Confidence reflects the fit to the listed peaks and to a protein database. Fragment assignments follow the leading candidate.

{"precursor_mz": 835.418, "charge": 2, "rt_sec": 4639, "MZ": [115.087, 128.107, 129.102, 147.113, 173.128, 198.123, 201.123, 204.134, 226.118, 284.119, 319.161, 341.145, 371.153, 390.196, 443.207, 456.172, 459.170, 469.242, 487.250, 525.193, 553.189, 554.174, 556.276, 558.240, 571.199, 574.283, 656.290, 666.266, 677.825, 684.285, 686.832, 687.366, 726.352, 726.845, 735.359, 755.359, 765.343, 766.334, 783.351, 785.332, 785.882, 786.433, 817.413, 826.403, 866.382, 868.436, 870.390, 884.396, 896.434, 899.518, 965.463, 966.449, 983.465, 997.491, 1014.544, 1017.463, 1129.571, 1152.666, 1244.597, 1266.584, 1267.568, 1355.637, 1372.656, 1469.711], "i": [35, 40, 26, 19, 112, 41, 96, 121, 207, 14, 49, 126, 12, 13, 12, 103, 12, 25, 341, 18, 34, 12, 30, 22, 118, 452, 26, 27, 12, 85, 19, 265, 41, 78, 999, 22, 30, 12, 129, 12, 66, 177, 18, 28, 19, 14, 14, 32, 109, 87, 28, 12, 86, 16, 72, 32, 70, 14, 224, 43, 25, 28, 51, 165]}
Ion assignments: {"147.113": "y1 +K", "204.134": "y2 +G", "319.161": "y3 +D", "390.196": "y4 +A", "487.250": "y5 +P", "574.283": "y6 +S", "687.366": "y7 +I", "786.433": "y8 +V", "899.518": "y9 +L", "1014.544": "y10 +D", "1129.571": "y11 +D", "1244.597": "y12 +D", "1372.656": "y13 +Q", "686.832": "y13++", "1469.711": "y14 +P", "735.359": "y14++", "785.882": "y15++ +T", "201.123": "b2 +VT", "656.290": "b6", "884.396": "b8 +DL", "983.465": "b9 +V", "129.102": "y1-H2O", "469.242": "y5-H2O", "556.276": "y6-H2O", "1355.637": "y13-NH3", "677.825": "y13-H2O++", "726.352": "y14-H2O++", "726.845": "y14-NH3++", "866.382": "b8-H2O", "965.463": "b9-H2O", "173.128": "a2", "826.403": "p-H2O++", "198.123": "int PQ-CO", "226.118": "int PQ", "341.145": "int PQD", "371.153": "int SPAD", "456.172": "int PQDD", "459.170": "int DDDL", "571.199": "int PQDDD", "684.285": "int PQDDDL"}
Putative IDs:
  VTPQDDDLVISPADGK (confidence 99%)
Mods: none; Formula: C71H116N18O28; Calculated mass: 1668.8206 Da; Explained intensity: 86%; Bond coverage: 15 of 15; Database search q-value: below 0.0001; Residues the ladder does not order: none

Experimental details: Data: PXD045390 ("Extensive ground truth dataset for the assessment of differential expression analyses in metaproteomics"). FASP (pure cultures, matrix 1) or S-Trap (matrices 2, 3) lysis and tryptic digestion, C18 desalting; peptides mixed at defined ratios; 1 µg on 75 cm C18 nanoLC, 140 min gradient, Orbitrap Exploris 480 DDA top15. Protease used: trypsin. Instrument = Orbitrap Exploris 480; fragmentation = HCD.